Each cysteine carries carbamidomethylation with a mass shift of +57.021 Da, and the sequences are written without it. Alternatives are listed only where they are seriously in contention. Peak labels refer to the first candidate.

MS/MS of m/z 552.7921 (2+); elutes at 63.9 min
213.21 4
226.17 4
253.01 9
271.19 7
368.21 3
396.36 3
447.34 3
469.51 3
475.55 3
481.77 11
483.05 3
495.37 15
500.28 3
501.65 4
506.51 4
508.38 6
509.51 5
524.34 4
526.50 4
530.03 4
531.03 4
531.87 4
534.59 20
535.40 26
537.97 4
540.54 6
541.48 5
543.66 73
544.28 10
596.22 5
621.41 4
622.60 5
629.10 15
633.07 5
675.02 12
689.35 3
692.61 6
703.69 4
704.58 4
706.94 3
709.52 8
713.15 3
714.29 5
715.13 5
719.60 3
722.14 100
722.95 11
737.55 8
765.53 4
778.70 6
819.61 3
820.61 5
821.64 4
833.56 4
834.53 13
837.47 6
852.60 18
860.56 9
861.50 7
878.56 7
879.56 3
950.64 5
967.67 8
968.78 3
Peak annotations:
| m/z | ion |
|---|---|
| 396.36 | y(3) |
| 622.60 | y(5) |
| 737.55 | y(6) |
| 852.60 | y(7) |
| 495.37 | y(8)²⁺ |
| 253.01 | b(2) |
| 368.21 | b(3) |
| 596.22 | b(5) |
| 709.52 | b(6) |
| 837.47 | b(7) |
| 950.64 | b(8) |
| 719.60 | y(6)-H2O |
| 834.53 | y(7)-H2O |
| 543.66 | precursor-H2O²⁺ |
Matches:
1) DHDDLIQLK[+8.0142] (confidence 0.99)
Modifications: a heavy SILAC label on K9
Elemental formula: C41[13C]6H77N11[15N]2O17
Precursor error: -0.5 ppm
Matched intensity: 30%
From protein: L-threonine dehydratase biosynthetic IlvA (ilvA, Q99SJ1)
Organism: Staphylococcus aureus
Observed mass: 1103.570 Da
Residues the ladder does not order: none

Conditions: This one is from Staphylococcus aureus subsp. aureus str. Newman. Proteins were proteolysed with trypsin. Fragmentation: CID. Fragment m/z values are accurate only to about 0.5.